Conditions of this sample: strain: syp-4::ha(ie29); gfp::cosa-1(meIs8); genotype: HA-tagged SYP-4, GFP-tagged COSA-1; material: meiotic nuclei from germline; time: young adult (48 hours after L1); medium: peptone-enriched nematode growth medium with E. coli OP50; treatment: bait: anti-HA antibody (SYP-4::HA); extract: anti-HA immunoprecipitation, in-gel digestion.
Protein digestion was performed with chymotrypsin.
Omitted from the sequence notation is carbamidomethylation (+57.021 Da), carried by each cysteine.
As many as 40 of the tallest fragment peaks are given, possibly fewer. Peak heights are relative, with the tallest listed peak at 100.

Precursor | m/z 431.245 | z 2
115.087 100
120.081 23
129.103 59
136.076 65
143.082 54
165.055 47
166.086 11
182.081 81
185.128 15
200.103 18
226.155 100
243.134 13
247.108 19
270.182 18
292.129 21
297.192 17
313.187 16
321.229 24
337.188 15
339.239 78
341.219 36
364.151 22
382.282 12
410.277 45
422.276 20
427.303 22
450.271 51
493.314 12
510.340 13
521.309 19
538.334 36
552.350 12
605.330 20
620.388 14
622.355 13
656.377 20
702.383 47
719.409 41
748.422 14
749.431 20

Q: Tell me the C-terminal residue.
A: Tyrosine, symbol Y.

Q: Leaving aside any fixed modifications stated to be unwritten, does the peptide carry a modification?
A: No reportable modification.

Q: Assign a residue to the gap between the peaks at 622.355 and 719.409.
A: Subtraction gives 97.054, which matches the residue mass of proline (P) (97.053).

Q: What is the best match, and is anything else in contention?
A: AAPKIAQY (prob. 99%)

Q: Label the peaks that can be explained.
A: [(115.087, "a2"), (136.076, "imm(Y)"), (143.082, "b2"), (182.081, "y1"), (292.129, "y2-18"), (297.192, "internal APK"), (313.187, "internal IAQ"), (339.239, "internal PKI"), (364.151, "y3-17"), (410.277, "internal APKI"), (538.334, "internal PKIAQ"), (552.350, "b6"), (605.330, "y5-17"), (622.355, "y5"), (702.383, "y6-17"), (719.409, "y6")]